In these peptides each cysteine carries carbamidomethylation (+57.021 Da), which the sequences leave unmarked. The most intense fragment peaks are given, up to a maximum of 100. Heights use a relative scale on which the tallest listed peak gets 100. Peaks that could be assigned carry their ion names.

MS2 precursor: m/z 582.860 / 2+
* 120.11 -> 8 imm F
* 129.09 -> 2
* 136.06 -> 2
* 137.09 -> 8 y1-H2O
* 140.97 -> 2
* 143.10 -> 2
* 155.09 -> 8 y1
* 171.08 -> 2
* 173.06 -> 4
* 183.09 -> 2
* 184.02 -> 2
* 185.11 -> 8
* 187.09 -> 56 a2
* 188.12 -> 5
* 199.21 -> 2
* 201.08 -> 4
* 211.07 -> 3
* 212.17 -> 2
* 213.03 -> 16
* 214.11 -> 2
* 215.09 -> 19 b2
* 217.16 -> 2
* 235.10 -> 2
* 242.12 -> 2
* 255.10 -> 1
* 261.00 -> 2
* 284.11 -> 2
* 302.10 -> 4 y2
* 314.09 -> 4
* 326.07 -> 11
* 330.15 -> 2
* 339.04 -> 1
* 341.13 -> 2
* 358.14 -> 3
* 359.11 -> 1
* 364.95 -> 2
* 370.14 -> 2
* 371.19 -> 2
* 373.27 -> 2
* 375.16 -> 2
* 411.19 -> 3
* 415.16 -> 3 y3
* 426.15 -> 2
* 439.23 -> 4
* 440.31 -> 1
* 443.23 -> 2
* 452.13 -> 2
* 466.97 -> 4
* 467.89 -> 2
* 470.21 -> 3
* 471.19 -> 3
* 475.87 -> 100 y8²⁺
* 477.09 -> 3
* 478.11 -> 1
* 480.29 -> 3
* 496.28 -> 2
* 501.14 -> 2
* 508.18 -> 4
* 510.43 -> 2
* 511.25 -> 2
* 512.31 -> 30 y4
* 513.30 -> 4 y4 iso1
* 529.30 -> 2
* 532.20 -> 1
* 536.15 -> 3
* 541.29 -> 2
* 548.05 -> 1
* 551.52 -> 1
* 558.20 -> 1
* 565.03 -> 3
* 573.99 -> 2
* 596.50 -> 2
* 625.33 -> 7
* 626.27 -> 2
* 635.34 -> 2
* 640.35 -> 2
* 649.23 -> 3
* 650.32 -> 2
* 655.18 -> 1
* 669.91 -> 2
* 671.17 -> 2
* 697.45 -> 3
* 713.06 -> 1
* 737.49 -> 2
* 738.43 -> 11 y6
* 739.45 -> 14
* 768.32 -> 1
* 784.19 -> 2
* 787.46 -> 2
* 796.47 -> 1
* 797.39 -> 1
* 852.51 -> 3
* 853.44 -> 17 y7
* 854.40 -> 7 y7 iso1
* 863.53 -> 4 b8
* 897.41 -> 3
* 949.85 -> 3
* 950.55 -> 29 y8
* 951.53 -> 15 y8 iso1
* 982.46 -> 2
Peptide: TLPDLLPLFK(+8.01), 99%
Modifications: a heavy SILAC label on K10; Theoretical neutral mass: 1163.7045 Da; Explained intensity: 58%; Bonds covered: 7 of 9; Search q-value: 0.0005; Taxon: Saccharomyces cerevisiae

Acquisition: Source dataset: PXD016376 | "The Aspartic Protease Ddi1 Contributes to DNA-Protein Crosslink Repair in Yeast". The sample was taken from Saccharomyces cerevisiae. Sample conditions: material: chromatin fraction. The digestion used trypsin. MS2 spectra: HCD, acquired on Orbitrap Fusion. The fragment scans are low resolution (about ±0.5 m/z).